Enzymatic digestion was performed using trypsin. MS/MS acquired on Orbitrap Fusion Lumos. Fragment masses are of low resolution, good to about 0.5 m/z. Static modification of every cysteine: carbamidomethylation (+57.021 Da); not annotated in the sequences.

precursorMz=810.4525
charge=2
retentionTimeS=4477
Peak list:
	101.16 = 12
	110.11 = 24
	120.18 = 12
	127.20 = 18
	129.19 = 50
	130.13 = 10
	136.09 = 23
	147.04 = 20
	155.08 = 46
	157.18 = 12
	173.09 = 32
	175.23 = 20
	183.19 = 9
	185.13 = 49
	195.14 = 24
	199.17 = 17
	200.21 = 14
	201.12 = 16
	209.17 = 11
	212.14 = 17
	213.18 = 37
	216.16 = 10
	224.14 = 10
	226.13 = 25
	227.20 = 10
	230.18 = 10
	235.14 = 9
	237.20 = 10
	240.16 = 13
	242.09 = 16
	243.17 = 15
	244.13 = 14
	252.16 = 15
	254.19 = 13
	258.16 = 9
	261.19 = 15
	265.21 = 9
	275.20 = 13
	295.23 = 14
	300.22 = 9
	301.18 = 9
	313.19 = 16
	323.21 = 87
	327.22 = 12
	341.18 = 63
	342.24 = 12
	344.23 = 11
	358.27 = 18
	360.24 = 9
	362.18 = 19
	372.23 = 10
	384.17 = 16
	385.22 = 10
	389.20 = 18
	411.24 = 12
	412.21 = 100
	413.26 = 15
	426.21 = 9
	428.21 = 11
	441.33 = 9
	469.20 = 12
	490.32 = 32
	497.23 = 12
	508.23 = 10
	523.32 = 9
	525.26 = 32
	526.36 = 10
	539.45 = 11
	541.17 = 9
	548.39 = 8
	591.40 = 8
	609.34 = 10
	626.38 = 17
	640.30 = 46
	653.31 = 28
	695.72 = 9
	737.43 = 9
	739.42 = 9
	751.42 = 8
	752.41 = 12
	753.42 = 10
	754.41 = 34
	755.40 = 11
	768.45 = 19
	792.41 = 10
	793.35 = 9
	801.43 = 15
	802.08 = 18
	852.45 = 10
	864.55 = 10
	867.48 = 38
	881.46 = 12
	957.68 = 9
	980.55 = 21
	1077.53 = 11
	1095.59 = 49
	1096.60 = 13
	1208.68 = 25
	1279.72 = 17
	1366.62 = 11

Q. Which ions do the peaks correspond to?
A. y(1) +K (147.04); y(2) +N (261.19); y(3) +T (362.18); y(4) +Y (525.26); y(5) +T (626.38); y(6) +L (739.42); y(7) +I (852.45); y(11) (1279.72); y(11)++ (640.30); y(12) +S (1366.62); b(1) +[Delta:H(2)C(2)]-K (155.08); b(2) +V (254.19); b(3) +S (341.18); b(4) +Q (469.20); b(6) +AL (653.31); b(7) +D (768.45); b(8) +I (881.46); b(10) +LT (1095.59); y(1)-H2O (129.19); y(4)-NH3 (508.23); b(2)-NH3 (237.20); b(3)-H2O (323.21); b(5)-NH3 (523.32); b(10)-H2O (1077.53); a(2) (226.13); a(3) (313.19); a(4) or b(8)++ (441.33); p-H2O++ (801.43); imm. Y (136.09); y(4) iso1 (526.36); b(10) iso1 (1096.60)

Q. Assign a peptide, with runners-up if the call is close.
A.
#1 [Delta:H(2)C(2)]-KVSQALDILTYTNK	0.85

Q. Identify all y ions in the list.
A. y1, y2, y3, y4, y5, y6, y7, y11 and y12.